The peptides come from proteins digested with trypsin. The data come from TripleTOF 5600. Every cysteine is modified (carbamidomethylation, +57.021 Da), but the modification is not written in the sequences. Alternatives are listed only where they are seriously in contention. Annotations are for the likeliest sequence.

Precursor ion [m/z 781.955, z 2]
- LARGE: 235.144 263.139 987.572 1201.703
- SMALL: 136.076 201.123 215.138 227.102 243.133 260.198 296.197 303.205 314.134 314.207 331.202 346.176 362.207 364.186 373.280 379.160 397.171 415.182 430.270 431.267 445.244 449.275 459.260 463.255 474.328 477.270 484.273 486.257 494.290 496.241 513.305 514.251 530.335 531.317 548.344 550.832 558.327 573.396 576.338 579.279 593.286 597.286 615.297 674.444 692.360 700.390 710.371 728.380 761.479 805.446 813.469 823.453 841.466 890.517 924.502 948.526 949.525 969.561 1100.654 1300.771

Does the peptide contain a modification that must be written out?
No, none.

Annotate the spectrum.
ion	m/z
y2 +LK	260.198
y3 +L	373.280
y4 +T	474.328
y5 +V	573.396
y6 +T	674.444
y7 +S	761.479
y8 +E	890.517
y9 +P	987.572
y9++	494.290
y10 +L	1100.654
y10++	550.832
y11 +T	1201.703
y12 +V	1300.771
b2 +VY	263.139
b3 +V	362.207
b4 +T	463.255
b5 +L	576.338
y9-H2O	969.561
b4-H2O	445.244
b5-H2O	558.327
a2	235.144
a5	548.344
internal VT	201.123
internal TL	215.138
internal PE	227.102
internal VTL-H2O	296.197
internal PES	314.134
internal VTL	314.207
internal YVT-H2O	346.176
internal YVT	364.186
internal PEST	415.182
internal YVTL	477.270
internal PESTV	514.251
internal PESTVT	615.297
immonium Y	136.076

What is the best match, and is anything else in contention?
1. VYVTLPESTVTLLK (99%)

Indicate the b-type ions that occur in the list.
b2, b3, b4 and b5.

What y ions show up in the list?
y2, y3, y4, y5, y6, y7, y8, y9, y10, y11 and y12.